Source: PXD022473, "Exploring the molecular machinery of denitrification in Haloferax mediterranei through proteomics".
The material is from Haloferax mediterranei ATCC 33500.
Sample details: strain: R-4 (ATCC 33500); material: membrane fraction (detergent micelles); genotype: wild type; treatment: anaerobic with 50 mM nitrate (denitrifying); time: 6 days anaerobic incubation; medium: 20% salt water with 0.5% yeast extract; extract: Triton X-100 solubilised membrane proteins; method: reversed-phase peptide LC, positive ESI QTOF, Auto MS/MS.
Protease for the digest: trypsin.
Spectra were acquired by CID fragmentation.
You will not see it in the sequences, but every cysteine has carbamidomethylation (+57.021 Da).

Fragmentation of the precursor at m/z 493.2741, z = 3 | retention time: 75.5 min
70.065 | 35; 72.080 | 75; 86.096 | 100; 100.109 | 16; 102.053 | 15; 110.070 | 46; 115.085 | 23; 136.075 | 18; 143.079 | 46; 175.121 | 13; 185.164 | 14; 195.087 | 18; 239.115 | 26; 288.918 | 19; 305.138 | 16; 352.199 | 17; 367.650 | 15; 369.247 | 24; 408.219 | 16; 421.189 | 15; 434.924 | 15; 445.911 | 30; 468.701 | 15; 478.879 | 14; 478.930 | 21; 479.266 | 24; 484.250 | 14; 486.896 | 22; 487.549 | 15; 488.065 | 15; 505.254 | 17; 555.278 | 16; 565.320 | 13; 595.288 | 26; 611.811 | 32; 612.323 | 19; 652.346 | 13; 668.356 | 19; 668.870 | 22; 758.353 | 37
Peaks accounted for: y1 175.121, y5 595.288, y6 758.353, y9++ 555.278, y10++ 611.811, y11++ 668.356, b1 143.079, b3 369.247, b11++ 652.346, a1 115.085, immonium P 70.065, immonium V 72.080, immonium L/I 86.096, immonium H 110.070, immonium Y 136.075
Match: [+43.0058]-VILTHLYPHADR
Confidence: 0.90
Theoretical neutral mass: 1476.7837 Da
Mass error: +11.3 ppm
Cleavages seen: 6 of 11
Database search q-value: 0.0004
Order taken from the database: T4-L6, P8-D11